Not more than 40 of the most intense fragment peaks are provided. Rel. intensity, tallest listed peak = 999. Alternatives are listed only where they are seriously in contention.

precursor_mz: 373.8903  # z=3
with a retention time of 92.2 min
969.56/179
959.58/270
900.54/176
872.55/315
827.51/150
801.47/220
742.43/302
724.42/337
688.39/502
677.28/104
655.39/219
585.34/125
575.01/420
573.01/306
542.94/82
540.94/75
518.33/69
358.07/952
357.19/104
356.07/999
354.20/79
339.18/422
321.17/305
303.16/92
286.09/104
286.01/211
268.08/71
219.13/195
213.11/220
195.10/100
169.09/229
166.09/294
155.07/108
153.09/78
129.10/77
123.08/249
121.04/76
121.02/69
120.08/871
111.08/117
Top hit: KYLLHSLVF
ID confidence: high
Chemical formula: C56H86N12O12; Calculated mass: 1118.6488 Da; Precursor mass error: +0.2 ppm; Share of listed intensity explained: 21%; Cleavages seen: 4 of 8; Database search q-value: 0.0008; Protein match: Peroxisomal acyl-coenzyme A oxidase 3 (ACOX3, O15254); Residues: 120-128; Taxon: Homo sapiens; Observed mass: 1118.649 Da
What each peak is: y1 +F at 166.09; b4 at 518.33; b5 +H at 655.39; b6 +S at 742.43; b6-H2O at 724.42; Imm-F at 120.08

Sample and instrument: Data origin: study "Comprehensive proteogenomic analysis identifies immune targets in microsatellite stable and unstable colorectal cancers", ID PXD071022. Origin (species): Homo sapiens. Experimental condition: material: primary tumor tissue (colon); clinical group: mucinous adenocarcinoma; extract: HLA class I peptides (W6/32 immunoprecipitation). These are peptides measured without any protease digest. Instrument: Orbitrap Ascend.